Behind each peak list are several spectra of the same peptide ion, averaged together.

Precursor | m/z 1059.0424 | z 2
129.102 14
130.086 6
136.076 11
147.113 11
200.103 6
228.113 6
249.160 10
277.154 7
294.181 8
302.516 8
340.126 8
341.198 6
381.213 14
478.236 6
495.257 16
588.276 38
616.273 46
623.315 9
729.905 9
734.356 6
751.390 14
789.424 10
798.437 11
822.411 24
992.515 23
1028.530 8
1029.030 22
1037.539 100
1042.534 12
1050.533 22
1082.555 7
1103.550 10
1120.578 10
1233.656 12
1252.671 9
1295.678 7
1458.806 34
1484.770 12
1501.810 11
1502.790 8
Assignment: YLSDHPK[Carbamyl]LQGIAQQNSFK (high, 95%) / [Carbamyl]-YLSDHPKLQGIAQQNSFK (very low, 5%)
Positional isomers that this scan does not fully resolve.
Modified residues: carbamylation on K7
Molecular formula: C94H145N27O29
Share of listed intensity explained: 57%
Bonds covered: 11 of 17
Order not shown by the fragments: Y1-L2, S3-H5, P6-K7, G10-I11, A12-Q13
Peak annotations (best match):
147.113: y1
294.181: y2
381.213: y3
495.257: y4
623.315: y5
822.411: y7
992.515: y9
1120.578: y10
1233.656: y11
1501.810: y13
277.154: b2
616.273: b5
1295.678: b11
129.102: y1-H2O
130.086: y1-NH3
734.356: y6-NH3
1103.550: y10-NH3
1484.770: y13-NH3
249.160: a2
588.276: a5
1050.533: precursor-NH3^2+
200.103: internal AQ
340.126: internal SDH
136.076: immonium Y
1502.790: y13 isotope

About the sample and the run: organism=Escherichia coli. These are HCD spectra.